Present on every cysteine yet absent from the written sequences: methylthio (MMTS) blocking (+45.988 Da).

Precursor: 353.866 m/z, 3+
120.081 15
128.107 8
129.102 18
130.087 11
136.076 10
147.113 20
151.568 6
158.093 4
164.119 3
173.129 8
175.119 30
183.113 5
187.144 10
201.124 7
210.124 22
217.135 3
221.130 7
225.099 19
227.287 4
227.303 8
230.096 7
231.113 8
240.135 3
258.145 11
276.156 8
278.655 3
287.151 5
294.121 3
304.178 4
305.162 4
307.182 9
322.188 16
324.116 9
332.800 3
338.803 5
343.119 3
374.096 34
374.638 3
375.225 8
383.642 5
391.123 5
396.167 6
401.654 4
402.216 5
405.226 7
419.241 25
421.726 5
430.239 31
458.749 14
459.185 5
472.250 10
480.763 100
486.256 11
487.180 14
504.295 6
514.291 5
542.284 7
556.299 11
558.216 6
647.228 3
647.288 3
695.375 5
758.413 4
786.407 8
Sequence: VTFRHPFR (prob. 99%)
PTMs: none; Species: Arabidopsis thaliana; Order not shown by the fragments: F3-R4
Identified fragments: 120.081 immonium F, 158.093 y1-NH3, 173.129 a2, 175.119 y1, 183.113 b2-H2O, 201.124 b2, 210.124 y3++, 278.655 y4++, 304.178 y2-H2O, 305.162 y2-NH3, 322.188 y2, 402.216 y3-NH3, 405.226 internal-TFR, 419.241 y3, 421.726 y6-NH3++, 430.239 y6++, 472.250 y7-NH3++, 480.763 y7++, 504.295 b4, 542.284 internal-TFRH, 556.299 y4, 695.375 y5-NH3

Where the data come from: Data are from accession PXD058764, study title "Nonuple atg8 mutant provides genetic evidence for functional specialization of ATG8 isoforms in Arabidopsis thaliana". Organism(s): Arabidopsis thaliana. Sample details: strain: Col-0; material: seedlings, 7-day-old; extract: streptavidin pull-down of biotinylated proteins, on-bead trypsin digest. Peptides were generated by digestion with trypsin. Note that the data were acquired on Orbitrap Exploris 480 with HCD fragmentation.